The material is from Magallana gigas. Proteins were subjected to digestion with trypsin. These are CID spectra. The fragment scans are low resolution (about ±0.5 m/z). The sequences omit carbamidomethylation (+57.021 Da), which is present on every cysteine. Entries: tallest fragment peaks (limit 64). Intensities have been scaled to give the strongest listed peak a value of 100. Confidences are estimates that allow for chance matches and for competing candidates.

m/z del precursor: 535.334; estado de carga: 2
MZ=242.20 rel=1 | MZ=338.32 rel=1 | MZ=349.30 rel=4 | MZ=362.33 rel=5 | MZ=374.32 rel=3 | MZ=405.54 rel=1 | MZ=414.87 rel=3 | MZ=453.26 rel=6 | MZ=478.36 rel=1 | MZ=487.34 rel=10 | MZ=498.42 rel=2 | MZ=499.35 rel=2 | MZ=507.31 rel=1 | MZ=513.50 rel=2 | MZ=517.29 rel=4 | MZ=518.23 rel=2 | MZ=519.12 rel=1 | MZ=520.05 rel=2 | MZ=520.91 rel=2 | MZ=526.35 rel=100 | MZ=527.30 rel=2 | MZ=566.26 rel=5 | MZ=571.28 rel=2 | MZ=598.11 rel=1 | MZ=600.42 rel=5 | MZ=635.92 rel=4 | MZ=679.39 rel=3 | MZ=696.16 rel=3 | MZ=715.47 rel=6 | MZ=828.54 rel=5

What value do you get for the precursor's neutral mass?
1068.653 Da. Working: subtract the proton mass 1.00728 from the m/z, then multiply by 2.

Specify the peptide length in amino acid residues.
The peptide has 9 residues.

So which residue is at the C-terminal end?
Lysine, i.e. K.

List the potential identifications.
QILDILNLK, probability 0.98

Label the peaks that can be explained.
ion	m/z
y3	374.32
y4	487.34
y5	600.42
y6	715.47
y7	828.54
y7^2	414.87
b4-17	453.26
b5-17	566.26
b6-17	679.39
prec-18^2	526.35

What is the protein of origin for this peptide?
Poly [ADP-ribose] polymerase (A0A8W8JII7), residues 405 to 413 (other genes whose proteins hold it: 1).

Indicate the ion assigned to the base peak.
The peak at m/z 526.35 comes from prec-18^2, that is, the whole peptide after loss of water.